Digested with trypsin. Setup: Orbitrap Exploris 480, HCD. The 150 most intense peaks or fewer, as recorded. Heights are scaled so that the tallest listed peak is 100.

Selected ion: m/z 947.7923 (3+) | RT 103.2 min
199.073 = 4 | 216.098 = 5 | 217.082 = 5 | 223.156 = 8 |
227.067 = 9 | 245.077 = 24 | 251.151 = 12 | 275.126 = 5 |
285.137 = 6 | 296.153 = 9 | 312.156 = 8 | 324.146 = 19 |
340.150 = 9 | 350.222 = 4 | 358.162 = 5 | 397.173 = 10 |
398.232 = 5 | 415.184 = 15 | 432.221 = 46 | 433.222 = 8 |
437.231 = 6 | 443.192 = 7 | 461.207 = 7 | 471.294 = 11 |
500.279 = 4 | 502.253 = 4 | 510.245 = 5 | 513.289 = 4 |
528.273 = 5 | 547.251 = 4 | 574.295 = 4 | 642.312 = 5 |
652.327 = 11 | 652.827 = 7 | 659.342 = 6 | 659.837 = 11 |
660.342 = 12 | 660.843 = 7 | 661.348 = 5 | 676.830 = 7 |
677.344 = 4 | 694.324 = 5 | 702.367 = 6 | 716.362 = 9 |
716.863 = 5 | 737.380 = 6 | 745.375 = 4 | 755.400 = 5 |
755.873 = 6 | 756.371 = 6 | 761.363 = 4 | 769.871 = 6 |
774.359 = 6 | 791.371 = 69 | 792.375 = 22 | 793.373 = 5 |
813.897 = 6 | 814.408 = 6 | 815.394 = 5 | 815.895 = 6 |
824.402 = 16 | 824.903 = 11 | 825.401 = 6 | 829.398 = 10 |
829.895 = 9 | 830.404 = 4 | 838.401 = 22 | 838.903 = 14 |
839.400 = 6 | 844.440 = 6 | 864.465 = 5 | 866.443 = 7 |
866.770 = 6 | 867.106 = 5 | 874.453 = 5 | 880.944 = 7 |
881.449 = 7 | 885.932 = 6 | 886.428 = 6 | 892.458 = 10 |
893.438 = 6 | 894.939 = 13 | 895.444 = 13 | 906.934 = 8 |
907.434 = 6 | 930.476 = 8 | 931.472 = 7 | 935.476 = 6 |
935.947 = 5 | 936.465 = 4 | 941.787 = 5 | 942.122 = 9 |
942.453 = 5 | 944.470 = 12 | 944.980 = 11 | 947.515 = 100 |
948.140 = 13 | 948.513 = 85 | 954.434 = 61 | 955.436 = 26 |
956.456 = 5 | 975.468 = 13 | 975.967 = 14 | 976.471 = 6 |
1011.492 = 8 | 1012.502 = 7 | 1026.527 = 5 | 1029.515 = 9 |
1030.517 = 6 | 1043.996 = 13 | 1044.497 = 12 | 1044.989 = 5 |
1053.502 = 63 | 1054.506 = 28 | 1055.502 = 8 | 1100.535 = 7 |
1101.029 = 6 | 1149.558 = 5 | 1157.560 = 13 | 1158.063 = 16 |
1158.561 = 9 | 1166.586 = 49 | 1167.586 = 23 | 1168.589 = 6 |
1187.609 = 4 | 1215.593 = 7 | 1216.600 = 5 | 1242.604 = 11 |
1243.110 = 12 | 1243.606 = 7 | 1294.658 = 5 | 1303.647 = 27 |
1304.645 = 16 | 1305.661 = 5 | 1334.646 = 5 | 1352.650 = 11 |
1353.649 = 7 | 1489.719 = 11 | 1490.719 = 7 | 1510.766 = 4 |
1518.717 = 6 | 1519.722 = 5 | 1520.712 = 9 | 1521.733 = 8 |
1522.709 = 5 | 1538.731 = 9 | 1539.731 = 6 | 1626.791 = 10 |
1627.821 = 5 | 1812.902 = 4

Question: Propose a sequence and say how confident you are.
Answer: EDIGINLHHWHWHLVYPFDAADR (99%)

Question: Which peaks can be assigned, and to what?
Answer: 432.22 y4, 547.25 y5, 694.32 y6, 791.37 y7, 954.43 y8, 1053.50 y9, 1166.59 y10, 1303.65 y11, 652.33 y11 2+, 1489.72 y12, 1626.79 y13, 813.90 y13 2+, 906.93 y14 2+, 975.47 y15 2+, 1044.00 y16 2+, 1100.54 y17 2+, 1157.56 y18 2+, 1242.60 y20 2+, 866.44 y21 3+, 245.08 b2, 358.16 b3, 415.18 b4, 528.27 b5, 642.31 b6, 755.40 b7, 892.46 b8, 1029.52 b9, 1215.59 b10, 1352.65 b11, 676.83 b11 2+, 1538.73 b12, 769.87 b12 2+, 838.40 b13 2+, 894.94 b14 2+, 944.47 b15 2+, 1149.56 y10-NH3, 227.07 b2-H2O, 340.15 b3-H2O, 397.17 b4-H2O, 737.38 b7-H2O, 874.45 b8-H2O, 1334.65 b11-H2O, 1520.71 b12-H2O, 761.36 b12-NH3 2+, 829.40 b13-H2O 2+, 885.93 b14-H2O 2+, 935.48 b15-H2O 2+, 217.08 a2, 864.47 a8, 941.79 prec-H2O 3+, 223.16 int LH-CO, 251.15 int LH, 275.13 int HH, 296.15 int HW-CO, 324.15 int HW, 350.22 int HLV, 437.23 int WHL, 461.21 int HHW, 502.25 int NLHH, 433.22 y4 isotope, 652.83 y11 2+ isotope, 792.38 y7 isotope, 793.37 y7 2nd isotope, 829.90 b13-H2O 2+ isotope, 830.40 b13-H2O 2+ 2nd isotope, 838.90 b13 2+ isotope, 839.40 b13 2+ 2nd isotope, 866.77 y21 3+ isotope, 867.11 y21 3+ 2nd isotope, 886.43 b14-H2O 2+ isotope, 895.44 b14 2+ isotope, 907.43 y14 2+ isotope, 942.12 prec-H2O 3+ isotope, 942.45 prec-H2O 3+ 2nd isotope, 955.44 y8 isotope, 975.97 y15 2+ isotope, 976.47 y15 2+ 2nd isotope, 1030.52 b9 isotope, 1044.50 y16 2+ isotope, 1054.51 y9 isotope, 1055.50 y9 2nd isotope, 1101.03 y17 2+ isotope, 1158.06 y18 2+ isotope, 1158.56 y18 2+ 2nd isotope, 1167.59 y10 isotope, 1168.59 y10 2nd isotope, 1216.60 b10 isotope, 1243.11 y20 2+ isotope, 1243.61 y20 2+ 2nd isotope, 1304.65 y11 isotope, 1353.65 b11 isotope, 1490.72 y12 isotope, 1539.73 b12 isotope